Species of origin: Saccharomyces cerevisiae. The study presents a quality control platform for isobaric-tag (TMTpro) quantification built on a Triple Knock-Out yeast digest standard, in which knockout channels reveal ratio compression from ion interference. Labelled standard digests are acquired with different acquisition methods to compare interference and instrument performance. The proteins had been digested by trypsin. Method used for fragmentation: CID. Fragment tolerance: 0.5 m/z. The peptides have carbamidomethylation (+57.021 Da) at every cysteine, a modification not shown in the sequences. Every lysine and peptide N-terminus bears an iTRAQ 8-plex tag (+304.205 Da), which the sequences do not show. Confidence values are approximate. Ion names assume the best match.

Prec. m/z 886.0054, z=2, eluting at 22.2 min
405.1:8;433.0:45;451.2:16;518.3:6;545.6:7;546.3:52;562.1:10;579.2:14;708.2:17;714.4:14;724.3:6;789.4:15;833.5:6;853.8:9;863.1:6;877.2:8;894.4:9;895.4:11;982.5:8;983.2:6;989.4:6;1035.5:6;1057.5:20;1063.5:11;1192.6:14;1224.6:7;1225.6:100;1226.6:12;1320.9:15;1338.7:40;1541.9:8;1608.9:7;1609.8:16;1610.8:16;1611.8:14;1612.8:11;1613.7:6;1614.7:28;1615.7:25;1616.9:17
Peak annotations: 451.2 y1, 579.2 y2, 708.2 y3, 894.4 y4, 1057.5 y5, 1225.6 y7, 1338.7 y8, 433.0 b1, 546.3 b2, 714.4 b4, 1063.5 b6, 1192.6 b7, 405.1 a1, 518.3 a2, 1035.5 a6, 877.2 p-H2O(2+), 1226.6 y7 iso1
Best candidate: QLPAYWEQK - 0.99
Modifications: only the fixed ones; Calculated mass: 1769.9926 Da; Mass error: +2.1 ppm; Matched intensity: 60%; Bond coverage: 7 of 8; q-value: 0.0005; Protein's organism: Saccharomyces cerevisiae; Observed mass: 1769.996 Da